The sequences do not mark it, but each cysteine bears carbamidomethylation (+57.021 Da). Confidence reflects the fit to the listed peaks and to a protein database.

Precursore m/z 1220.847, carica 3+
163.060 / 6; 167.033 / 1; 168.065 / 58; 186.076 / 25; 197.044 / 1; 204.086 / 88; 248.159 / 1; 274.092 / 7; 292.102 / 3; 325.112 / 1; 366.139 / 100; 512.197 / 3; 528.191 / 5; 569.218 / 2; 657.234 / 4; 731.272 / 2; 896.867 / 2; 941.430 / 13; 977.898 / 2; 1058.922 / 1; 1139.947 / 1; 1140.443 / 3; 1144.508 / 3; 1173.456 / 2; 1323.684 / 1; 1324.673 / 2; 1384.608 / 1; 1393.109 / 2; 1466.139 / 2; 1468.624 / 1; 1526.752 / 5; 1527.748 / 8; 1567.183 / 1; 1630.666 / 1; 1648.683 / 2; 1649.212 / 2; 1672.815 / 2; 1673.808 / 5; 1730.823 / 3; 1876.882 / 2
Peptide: none found

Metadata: The protease here was trypsin. Fragmented using HCD.